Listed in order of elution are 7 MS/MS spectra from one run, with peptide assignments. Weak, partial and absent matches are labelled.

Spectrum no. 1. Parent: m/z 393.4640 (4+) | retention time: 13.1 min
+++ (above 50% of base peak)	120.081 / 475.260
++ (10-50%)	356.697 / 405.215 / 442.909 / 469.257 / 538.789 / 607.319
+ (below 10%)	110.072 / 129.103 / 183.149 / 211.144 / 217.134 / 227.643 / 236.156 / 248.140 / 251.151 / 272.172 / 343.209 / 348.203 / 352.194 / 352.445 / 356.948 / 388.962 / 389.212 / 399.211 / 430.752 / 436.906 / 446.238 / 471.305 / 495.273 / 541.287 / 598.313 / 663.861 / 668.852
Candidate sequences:
1) FPLHSESSSKKAPR | 0.99
Cleavages seen: 8 of 13
Matched peaks:
y(2) 272.172
y(3) 343.209
y(4) 471.305
y(4)++ 236.156
y(8)++ 430.752
y(10)++ 538.789
y(11)++ 607.319
y(11)+++ 405.215
y(12)++ 663.861
y(12)+++ 442.909
y(13)+++ 475.260
y(13)++++ 356.697
b(4) 495.273
b(4)++ 248.140
y(4)-NH3++ 227.643
y(11)-H2O++ 598.313
a(2) 217.134
parent-H2O++++ 388.962
parent-NH3++++ 389.212
internal PL-CO 183.149
internal PL 211.144
internal LH 251.151
internal PLH 348.203
H immonium 110.072
F immonium 120.081
y(13)++++ isotope 356.948

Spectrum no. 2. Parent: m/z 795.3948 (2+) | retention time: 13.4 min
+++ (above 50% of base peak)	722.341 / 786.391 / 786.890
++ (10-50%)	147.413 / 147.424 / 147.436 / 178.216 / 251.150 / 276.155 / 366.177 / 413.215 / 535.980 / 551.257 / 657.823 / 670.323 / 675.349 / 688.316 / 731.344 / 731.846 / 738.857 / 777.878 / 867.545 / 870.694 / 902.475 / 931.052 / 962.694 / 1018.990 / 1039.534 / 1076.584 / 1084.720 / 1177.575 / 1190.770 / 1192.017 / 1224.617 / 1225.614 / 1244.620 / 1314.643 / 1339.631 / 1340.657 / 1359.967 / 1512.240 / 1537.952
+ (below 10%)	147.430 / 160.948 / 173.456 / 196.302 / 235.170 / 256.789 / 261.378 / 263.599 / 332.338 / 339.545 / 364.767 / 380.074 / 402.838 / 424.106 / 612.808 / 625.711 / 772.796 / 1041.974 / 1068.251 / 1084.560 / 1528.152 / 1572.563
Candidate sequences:
1) IHDGQHGGIYVHEK | 0.99
Cleavages seen: 9 of 13
Matched peaks:
y(2) 276.155
y(3) 413.215
y(5) 675.349
y(8) 902.475
y(9) 1039.534
y(11) 1224.617
y(11)++ 612.808
y(12) 1339.631
y(12)++ 670.323
y(13)++ 738.857
b(2) 251.150
b(3) 366.177
b(5) 551.257
b(6) 688.316
b(11) 1177.575
b(12) 1314.643
b(12)++ 657.823
b(13)++ 722.341
parent-H2O++ 786.391
parent-NH3++ 786.890
y(11) isotope 1225.614

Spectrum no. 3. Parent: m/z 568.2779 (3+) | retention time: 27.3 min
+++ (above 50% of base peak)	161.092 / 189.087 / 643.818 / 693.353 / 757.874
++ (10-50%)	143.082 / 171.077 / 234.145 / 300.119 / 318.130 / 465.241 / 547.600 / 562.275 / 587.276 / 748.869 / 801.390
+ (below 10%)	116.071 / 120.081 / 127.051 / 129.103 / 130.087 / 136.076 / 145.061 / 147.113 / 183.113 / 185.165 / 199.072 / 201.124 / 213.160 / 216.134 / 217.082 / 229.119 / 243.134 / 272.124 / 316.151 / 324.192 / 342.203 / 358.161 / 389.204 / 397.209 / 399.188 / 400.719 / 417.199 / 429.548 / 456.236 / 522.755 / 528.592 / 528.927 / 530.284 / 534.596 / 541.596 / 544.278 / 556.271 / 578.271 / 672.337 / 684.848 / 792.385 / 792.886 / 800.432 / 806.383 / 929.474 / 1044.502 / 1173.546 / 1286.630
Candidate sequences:
1) TSEVIEDEKQFYSK | 0.99
Cleavages seen: 13 of 13
Matched peaks:
y(1) 147.113
y(2) 234.145
y(3) 397.209
y(4) 544.278
y(5) 672.337
y(6) 800.432
y(6)++ 400.719
y(7) 929.474
y(7)++ 465.241
y(8) 1044.502
y(8)++ 522.755
y(9) 1173.546
y(9)++ 587.276
y(10) 1286.630
y(10)++ 643.818
y(11)++ 693.353
y(12)++ 757.874
y(13)++ 801.390
y(13)+++ 534.596
b(2) 189.087
b(3) 318.130
b(4) 417.199
b(5) 530.284
y(1)-H2O 129.103
y(1)-NH3 130.087
y(2)-H2O 216.134
y(7)-H2O++ 456.236
y(9)-H2O++ 578.271
y(12)-H2O++ 748.869
y(13)-H2O++ 792.385
b(2)-H2O 171.077
b(3)-H2O 300.119
b(4)-H2O 399.188
a(2) 161.092
a(4) 389.204
parent-H2O+++ 562.275
internal VI-CO 185.165
internal SE-H2O 199.072
internal EV-CO 201.124
internal VI 213.160
internal SE 217.082
internal EV 229.119
internal IE 243.134
internal SEV 316.151
internal EVI-H2O 324.192
internal EVI 342.203
internal IED 358.161
F immonium 120.081
Y immonium 136.076
y(13)-H2O++ isotope 792.886

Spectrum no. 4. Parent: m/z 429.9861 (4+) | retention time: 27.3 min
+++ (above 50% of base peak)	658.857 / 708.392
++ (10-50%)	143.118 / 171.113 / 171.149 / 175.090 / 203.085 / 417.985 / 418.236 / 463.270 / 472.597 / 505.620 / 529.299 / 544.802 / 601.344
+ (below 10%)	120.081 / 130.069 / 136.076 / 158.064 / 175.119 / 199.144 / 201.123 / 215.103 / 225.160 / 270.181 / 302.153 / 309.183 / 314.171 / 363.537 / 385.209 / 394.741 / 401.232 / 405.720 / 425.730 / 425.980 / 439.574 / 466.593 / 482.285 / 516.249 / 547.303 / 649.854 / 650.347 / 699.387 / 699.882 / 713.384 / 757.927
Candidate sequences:
1) MAVVDIYHSRLKER | 0.99
Cleavages seen: 9 of 13
Matched peaks:
y(1) 175.119
y(6)++ 394.741
y(7)++ 463.270
y(7)+++ 309.183
y(8)++ 544.802
y(8)+++ 363.537
y(9)++ 601.344
y(9)+++ 401.232
y(10)++ 658.857
y(10)+++ 439.574
y(11)++ 708.392
y(11)+++ 472.597
y(12)++ 757.927
y(12)+++ 505.620
y(13)+++ 529.299
b(2) 203.085
b(3) 302.153
b(5) 516.249
y(10)-H2O++ 649.854
y(10)-NH3++ 650.347
y(11)-H2O++ 699.387
y(11)-NH3++ 699.882
a(2) 175.090
parent-NH3++++ 425.730
internal AV-CO 143.118
internal AV 171.113
internal VV-CO 171.149
internal VV 199.144
internal VD 215.103
internal AVV 270.181
internal VVD 314.171
internal AVVD 385.209
Y immonium 136.076
parent-NH3++++ isotope 425.980

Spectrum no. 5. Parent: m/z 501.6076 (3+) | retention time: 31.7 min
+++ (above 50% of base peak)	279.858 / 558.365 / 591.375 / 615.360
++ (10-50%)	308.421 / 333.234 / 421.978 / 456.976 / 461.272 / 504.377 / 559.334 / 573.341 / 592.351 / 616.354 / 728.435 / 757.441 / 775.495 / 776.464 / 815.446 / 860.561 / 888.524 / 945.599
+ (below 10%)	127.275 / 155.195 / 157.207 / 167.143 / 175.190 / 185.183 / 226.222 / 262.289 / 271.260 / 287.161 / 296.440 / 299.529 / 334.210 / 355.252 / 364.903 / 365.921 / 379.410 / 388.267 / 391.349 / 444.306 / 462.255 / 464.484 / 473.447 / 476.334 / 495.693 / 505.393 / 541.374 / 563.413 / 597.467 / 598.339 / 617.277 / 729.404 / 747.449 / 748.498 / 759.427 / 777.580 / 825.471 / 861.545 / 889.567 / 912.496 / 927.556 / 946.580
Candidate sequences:
1) RFSLSPSLGPQASR | 0.60
Matched peaks:
y(8) 815.446
y(9) 912.496
b(5)-H2O++ 287.161

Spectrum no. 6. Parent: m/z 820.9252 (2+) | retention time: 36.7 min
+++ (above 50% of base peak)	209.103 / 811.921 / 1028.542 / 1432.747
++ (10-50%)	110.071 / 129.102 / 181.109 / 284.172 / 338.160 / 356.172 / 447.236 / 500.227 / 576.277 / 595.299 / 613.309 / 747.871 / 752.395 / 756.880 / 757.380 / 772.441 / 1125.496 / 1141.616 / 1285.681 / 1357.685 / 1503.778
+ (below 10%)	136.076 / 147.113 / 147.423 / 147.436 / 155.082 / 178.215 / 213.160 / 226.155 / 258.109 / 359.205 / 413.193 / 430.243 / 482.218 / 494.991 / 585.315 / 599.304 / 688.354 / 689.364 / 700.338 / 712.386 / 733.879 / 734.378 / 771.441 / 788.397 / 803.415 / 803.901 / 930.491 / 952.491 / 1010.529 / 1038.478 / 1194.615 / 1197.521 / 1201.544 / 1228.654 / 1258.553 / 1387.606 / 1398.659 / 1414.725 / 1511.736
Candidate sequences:
1) HAFGSIPEIIEYHK | 0.99
Cleavages seen: 11 of 13
Matched peaks:
y(1) 147.113
y(2) 284.172
y(3) 447.236
y(4) 576.277
y(5) 689.364
y(8) 1028.542
y(9) 1141.616
y(10) 1228.654
y(11) 1285.681
y(12) 1432.747
y(13) 1503.778
y(13)++ 752.395
b(2) 209.103
b(3) 356.172
b(4) 413.193
b(5) 500.227
b(6) 613.309
b(9) 952.491
b(11) 1194.615
b(12) 1357.685
b(13)++ 747.871
y(1)-H2O 129.102
y(8)-H2O 1010.529
y(12)-H2O 1414.725
b(3)-H2O 338.160
b(5)-H2O 482.218
b(6)-H2O 595.299
a(2) 181.109
a(6) 585.315
parent-H2O++ 811.921
H immonium 110.071
Y immonium 136.076

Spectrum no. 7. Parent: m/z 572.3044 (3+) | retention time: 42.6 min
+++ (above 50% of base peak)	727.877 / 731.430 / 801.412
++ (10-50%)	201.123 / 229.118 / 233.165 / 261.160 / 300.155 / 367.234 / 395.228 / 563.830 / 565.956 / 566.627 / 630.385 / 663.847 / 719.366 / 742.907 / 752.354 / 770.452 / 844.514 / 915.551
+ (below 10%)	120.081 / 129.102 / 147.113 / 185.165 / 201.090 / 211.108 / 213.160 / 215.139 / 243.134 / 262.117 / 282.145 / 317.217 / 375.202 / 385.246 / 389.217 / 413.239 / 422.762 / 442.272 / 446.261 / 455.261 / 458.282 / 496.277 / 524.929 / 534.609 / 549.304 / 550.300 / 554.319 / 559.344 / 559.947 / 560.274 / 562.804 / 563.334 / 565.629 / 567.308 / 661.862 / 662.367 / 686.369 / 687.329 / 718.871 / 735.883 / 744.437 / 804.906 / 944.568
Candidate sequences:
1) IFQGQINKVFMFDK | 0.90
Cleavages seen: 4 of 13
Matched peaks:
y(1) 147.113
y(11)++ 663.847
y(12)++ 727.877
y(13)+++ 534.609
b(2) 261.160
b(3) 389.217
y(1)-H2O 129.102
y(4)-NH3++ 262.117
y(12)-NH3++ 719.366
b(12)-NH3++ 718.871
a(2) 233.165
parent-NH3+++ 566.627
F immonium 120.081

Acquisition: Sample conditions: run type: standard. Fragmentation was done with HCD. These are synthetic peptides, not a digest.